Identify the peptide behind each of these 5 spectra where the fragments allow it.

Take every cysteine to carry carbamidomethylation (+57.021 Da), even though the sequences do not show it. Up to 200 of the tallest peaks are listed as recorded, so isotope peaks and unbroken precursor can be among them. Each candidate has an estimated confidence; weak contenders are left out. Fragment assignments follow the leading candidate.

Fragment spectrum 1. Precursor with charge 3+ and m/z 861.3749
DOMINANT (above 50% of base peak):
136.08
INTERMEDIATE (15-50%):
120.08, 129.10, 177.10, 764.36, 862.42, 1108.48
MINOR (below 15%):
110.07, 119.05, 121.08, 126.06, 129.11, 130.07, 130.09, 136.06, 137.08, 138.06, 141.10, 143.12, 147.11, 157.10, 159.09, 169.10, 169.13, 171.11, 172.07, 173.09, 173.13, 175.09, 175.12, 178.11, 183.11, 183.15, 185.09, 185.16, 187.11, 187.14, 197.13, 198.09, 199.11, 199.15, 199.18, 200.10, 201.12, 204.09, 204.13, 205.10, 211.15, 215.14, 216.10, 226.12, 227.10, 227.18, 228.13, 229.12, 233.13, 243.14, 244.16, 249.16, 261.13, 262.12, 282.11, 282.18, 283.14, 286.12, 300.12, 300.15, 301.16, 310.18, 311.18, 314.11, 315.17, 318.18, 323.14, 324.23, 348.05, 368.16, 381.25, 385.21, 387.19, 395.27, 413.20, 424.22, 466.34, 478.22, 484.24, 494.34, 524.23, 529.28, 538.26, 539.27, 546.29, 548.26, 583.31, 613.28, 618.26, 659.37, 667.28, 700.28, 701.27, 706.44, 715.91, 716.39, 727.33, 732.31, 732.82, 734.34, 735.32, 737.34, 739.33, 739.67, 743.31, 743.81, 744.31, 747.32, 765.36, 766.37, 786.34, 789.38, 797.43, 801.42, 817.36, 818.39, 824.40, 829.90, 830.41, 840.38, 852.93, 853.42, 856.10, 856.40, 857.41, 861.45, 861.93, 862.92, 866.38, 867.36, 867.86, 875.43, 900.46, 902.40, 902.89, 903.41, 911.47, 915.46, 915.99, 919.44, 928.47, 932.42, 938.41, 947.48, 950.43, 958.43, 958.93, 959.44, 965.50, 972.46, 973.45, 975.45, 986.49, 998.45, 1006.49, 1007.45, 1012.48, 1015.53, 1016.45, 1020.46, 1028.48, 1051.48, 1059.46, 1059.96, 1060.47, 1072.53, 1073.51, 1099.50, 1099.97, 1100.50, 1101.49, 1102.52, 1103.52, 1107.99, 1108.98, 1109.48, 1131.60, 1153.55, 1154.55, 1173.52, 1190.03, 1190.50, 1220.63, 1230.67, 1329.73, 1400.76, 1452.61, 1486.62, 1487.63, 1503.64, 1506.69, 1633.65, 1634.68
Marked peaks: y1 +K 147.11, y2 +Y 310.18, y3 +N 424.22, y4 +N 538.26, y6 +PE 764.36, y16++ 958.43, y18++ +SD 1059.46, y19++ +P 1107.99, b2 +GF 205.10, b3 +Y 368.16, b6 +PSD 667.28, b14 1633.65, y1-H2O 129.10, y1-NH3 130.09, y4-NH3++ 261.13, y6-NH3 747.32, y8-NH3 932.42, y12-H2O++ 735.32, a2 177.10, internal PSD-H2O 282.11, internal GQP 283.14, internal PSD 300.12, internal PSDI 413.20, internal PENNY 618.26, immonium F 120.08, immonium Y 136.08, immonium W 159.09, immonium F iso1 121.08, immonium Y iso1 137.08, a2 iso1 178.11, y2 iso1 311.18, y4 iso1 539.27, y6 iso1 765.36, y6 iso2 766.37, y16++ iso1 958.93, y16++ iso2 959.44, y18++ iso1 1059.96, y18++ iso2 1060.47
Hits: {"GFYPSDISVEWESNGQPENNYK and a sodium ion in place of a proton (+21.982 Da), position not fixed by the fragments": "40%"}

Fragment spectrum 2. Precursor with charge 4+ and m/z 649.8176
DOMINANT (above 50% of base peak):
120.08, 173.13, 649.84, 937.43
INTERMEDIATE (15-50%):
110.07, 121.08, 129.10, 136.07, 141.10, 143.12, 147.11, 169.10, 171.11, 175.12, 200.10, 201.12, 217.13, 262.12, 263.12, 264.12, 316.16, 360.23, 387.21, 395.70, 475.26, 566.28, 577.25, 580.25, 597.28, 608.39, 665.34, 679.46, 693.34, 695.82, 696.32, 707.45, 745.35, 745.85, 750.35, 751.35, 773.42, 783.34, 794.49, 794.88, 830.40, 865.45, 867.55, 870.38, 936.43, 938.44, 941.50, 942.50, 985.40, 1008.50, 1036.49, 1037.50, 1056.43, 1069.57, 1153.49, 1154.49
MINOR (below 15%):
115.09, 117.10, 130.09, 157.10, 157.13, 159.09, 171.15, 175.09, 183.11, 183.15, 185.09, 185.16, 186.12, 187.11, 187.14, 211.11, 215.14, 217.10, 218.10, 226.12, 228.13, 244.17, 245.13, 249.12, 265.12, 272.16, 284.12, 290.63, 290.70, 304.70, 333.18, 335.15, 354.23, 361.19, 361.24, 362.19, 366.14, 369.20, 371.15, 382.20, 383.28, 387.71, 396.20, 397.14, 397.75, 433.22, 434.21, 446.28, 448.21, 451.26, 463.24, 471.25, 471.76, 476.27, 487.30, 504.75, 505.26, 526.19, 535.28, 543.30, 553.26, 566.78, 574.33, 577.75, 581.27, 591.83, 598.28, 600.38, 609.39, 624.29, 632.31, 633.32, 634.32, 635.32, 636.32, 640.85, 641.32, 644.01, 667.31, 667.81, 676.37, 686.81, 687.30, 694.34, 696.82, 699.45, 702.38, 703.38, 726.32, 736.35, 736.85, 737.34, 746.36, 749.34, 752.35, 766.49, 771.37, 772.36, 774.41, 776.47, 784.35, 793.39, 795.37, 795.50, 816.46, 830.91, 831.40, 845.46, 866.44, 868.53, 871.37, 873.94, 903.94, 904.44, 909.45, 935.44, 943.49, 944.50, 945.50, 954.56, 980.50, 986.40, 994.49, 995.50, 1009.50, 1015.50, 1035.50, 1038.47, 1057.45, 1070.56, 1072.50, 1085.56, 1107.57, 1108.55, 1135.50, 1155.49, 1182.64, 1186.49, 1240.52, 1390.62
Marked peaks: y1 +R 175.12, y3 +GK 360.23, y4 +N(deam) 475.26, y4+++ 159.09, y5 +V 574.33, y6 +Q 702.38, y7 +Y 865.45, y8 +E 994.49, y9++ +H 566.28, y11++ +SD 667.31, y12 +G 1390.62, y12++ 695.82, y13++ +V 745.35, y14++ +V 794.88, y15++ +A 830.40, y16++ +F 903.94, b4 580.25, b4++ 290.63, b5 +I 693.34, b6++ +P 395.70, b8 +FA 1008.50, b8++ 504.75, b9 +V 1107.57, y12-H2O++ 686.81, y12-NH3++ 687.30, y13-H2O++ 736.35, a5 665.34, a8 980.50, internal PFA 316.16, internal GSDH 397.14, immonium H 110.07, immonium F 120.08, immonium Y 136.07, immonium F iso1 121.08, y3 iso1 361.24, b6++ iso1 396.20, y4 iso1 476.27, y11++ iso1 667.81, b5 iso1 694.34, y12++ iso1 696.32, y13-H2O++ iso1 736.85, y13++ iso1 745.85, y13++ iso2 746.36, y15++ iso1 830.91, y15++ iso2 831.40, y16++ iso1 904.44, y8 iso1 995.50, b8 iso1 1009.50
Hits: {"FREM(ox)IPFAVVGSDHEYQVN(deam)GKR": "99%"}
From protein: Septin-9 (SEPTIN9, Q9UHD8); Organism: Homo sapiens

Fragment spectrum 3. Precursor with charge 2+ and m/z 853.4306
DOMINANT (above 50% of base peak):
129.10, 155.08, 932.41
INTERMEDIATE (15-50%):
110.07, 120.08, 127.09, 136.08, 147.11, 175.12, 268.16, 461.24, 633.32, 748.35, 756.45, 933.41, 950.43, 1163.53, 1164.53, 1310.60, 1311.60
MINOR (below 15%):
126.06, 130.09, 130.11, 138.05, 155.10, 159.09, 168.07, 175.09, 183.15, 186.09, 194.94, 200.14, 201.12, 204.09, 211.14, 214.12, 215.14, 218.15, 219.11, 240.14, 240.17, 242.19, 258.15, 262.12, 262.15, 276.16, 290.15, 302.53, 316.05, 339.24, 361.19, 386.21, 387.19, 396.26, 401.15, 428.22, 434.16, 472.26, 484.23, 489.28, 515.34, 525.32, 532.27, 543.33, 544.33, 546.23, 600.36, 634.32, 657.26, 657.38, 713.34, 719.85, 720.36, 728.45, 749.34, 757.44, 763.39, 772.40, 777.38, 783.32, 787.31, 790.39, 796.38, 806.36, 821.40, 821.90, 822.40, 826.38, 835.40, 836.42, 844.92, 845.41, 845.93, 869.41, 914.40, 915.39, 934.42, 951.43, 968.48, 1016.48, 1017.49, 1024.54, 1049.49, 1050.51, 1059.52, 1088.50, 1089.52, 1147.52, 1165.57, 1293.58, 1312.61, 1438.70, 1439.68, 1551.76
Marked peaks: y1 +K 147.11, y2 +E 276.16, y4 +GQ 461.24, y5 +A 532.27, y6 +T 633.32, y7 +D 748.35, y8 +W(ox) 950.43, y9 +V 1049.49, y10 +N 1163.53, y11 +F 1310.60, y12 +K 1438.70, y12++ 719.85, y13 +I 1551.76, b2 +GP 155.08, b3 +I 268.16, b4 +K 396.26, b5 +F 543.33, b6 +N 657.38, b7 +V 756.45, y1-H2O 129.10, y1-NH3 130.09, y2-H2O 258.15, y3-H2O 386.21, y3-NH3 387.19, y8-H2O 932.41, y11-NH3 1293.58, b5-H2O 525.32, a2 127.09, a3 240.17, a7 728.45, prec-NH3++ 844.92, internal PI-CO 183.15, internal GQ 186.09, internal PI 211.14, internal NV 214.12, internal IK 242.19, internal FN 262.12, internal PIK 339.24, internal FNV 361.19, internal KFNV 489.28, internal PIKFN 600.36, immonium F 120.08, immonium W 159.09, y1-H2O iso1 130.11, y6 iso1 634.32, y12++ iso1 720.36, y8-H2O iso1 933.41, y8-H2O iso2 934.42, y8 iso1 951.43, y10 iso1 1164.53, y11 iso1 1311.60, y11 iso2 1312.61
Hits: {"GPIKFNVW(ox)DTAGQEK": "90%"}
From protein: GTP-binding nuclear protein Ran (RAN, P62826); Organism: Homo sapiens

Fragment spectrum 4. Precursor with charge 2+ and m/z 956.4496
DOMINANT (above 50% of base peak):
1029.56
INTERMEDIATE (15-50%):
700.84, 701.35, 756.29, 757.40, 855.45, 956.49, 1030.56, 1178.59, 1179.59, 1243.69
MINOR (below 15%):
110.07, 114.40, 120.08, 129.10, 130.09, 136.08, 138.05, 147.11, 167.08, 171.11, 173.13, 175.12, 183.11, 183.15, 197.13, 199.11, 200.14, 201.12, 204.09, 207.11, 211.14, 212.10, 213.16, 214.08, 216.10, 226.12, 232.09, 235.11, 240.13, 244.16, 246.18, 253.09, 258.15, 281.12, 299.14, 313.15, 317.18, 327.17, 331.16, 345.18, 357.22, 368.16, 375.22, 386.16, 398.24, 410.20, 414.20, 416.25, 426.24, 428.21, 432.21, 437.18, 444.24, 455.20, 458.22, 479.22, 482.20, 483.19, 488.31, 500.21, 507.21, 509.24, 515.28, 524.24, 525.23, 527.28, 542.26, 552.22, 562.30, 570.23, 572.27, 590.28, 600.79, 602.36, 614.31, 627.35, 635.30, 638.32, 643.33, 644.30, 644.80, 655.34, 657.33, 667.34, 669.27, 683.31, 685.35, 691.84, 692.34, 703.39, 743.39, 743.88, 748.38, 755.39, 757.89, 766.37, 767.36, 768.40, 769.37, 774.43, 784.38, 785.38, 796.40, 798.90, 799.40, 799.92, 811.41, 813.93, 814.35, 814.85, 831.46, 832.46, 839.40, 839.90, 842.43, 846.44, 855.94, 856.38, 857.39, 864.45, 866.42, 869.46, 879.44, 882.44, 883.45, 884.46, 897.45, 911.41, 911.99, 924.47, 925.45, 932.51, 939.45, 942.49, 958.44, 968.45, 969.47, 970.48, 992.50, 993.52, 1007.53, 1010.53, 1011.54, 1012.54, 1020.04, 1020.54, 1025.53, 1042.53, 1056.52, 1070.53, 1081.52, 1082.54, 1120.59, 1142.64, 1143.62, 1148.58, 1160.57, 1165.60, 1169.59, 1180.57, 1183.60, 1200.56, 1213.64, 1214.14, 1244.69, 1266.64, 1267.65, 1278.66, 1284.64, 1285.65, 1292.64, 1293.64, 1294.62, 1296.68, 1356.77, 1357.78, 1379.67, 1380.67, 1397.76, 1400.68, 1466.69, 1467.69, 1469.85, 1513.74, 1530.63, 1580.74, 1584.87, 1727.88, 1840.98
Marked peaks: y1 +K 147.11, y4 +GW(kyn)D 509.24, y5 +C 669.27, y6 +S 756.29, y8 +IV 968.45, y9 +I 1081.52, y10 +P 1178.59, y11 +N 1292.64, y12 +S 1379.67, y13 +S 1466.69, y14 +N 1580.74, y15++ +P 839.40, b2 +FS 235.11, y1-H2O 129.10, y1-NH3 130.09, y10-H2O 1160.57, y11-NH3++ 638.32, b8-NH3 814.35, a2 207.11, immonium F 120.08, y15++ iso1 839.90, y10 iso1 1179.59, y11 iso1 1293.64, y12 iso1 1380.67, y13 iso1 1467.69
Hits: {"FSPNSSNPIIVSCGW(kyn)DK": "40%"}

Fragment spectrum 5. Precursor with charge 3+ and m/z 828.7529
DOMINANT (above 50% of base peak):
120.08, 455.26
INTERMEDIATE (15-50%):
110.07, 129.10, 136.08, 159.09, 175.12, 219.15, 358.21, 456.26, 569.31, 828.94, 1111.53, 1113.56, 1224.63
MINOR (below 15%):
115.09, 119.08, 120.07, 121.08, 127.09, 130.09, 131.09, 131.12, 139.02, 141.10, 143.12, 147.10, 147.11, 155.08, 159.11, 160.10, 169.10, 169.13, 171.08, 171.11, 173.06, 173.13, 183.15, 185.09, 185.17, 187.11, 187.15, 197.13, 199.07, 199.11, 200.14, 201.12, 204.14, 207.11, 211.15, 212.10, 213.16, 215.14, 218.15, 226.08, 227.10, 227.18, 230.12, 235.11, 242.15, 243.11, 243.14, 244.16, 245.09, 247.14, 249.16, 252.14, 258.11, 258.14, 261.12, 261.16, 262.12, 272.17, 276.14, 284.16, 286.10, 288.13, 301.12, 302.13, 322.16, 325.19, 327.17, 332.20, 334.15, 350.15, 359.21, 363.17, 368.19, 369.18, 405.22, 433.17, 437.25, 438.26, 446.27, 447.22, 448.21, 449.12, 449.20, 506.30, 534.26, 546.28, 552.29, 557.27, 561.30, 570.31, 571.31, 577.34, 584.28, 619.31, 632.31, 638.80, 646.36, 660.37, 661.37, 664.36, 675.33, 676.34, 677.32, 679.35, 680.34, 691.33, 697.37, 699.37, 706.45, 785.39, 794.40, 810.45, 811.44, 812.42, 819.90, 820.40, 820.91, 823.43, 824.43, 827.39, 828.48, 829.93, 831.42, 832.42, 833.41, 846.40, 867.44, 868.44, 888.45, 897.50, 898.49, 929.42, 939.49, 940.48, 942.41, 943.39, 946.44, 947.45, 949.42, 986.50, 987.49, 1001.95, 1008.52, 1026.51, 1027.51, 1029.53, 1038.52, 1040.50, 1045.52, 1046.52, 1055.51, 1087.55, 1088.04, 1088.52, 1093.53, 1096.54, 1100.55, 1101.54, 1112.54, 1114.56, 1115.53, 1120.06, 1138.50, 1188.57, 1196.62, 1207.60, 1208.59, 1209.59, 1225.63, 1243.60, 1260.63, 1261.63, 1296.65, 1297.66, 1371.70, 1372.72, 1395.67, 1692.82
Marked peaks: y1 +K 147.11, y2 +G 204.14, y3 +G 261.16, y4 +P 358.21, y5 +P 455.26, y6 +N 569.31, y7 +Q 697.37, y8 +L 810.45, y9 +S 897.50, y10 +E 1026.51, y11 +S 1113.56, y12 +F 1260.63, y20++ 1046.52, b4 506.30, b5 +A 577.34, b6 +S 664.36, b7 +F 811.44, b8 +Q 939.49, b10 +N(deam)G 1111.53, b11 +I 1224.63, b12 +F 1371.70, b14++ +SE 794.40, y1-H2O 129.10, y1-NH3 130.09, y2-NH3 187.11, y6-NH3 552.29, y7-NH3 680.34, y10-H2O 1008.52, y11-NH3 1096.54, y12-NH3 1243.60, b6-H2O 646.36, b10-H2O 1093.53, b11-NH3 1207.60, b14-H2O++ 785.39, b19-NH3++ 1055.51, internal PG-CO 127.09, internal GI-CO 143.12, internal PG 155.08, internal GI 171.11, internal N(deam)G 173.06, internal SL-CO 173.13, internal SL 201.12, internal SF-CO 207.11, internal NP 212.10, internal SF 235.11, internal LQ 242.15, internal QN 243.11, internal PPG 252.14, internal FQ 276.14, internal SFQ 363.17, immonium F 120.08, immonium Y 136.08, immonium F iso1 121.08, y4 iso1 359.21, y5 iso1 456.26, y6 iso1 570.31, y6 iso2 571.31, y10 iso1 1027.51, b10 iso1 1112.54, y11 iso1 1114.56, b11 iso1 1225.63, y12 iso1 1261.63
Hits: {"KTYIASFQN(deam)GIFSESLQNPPGGK": "90%", "KTYIASFQ(deam)NGIFSESLQNPPGGK": "5%"}
From protein: Cysteine-rich secretory protein LCCL domain-containing 1 (CRISPLD1, Q9H336); Organism: Homo sapiens

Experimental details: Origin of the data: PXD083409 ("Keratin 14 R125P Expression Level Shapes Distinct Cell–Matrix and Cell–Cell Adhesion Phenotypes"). The sample originates from Homo sapiens. Conditions of this sample: material: integrin adhesion complexes from keratinocytes; time: 72 h culture; extract: DTBP-crosslinked integrin adhesion complex isolation, in-gel trypsin digestion. Cleaved with trypsin. Acquisition was done on Q Exactive HF.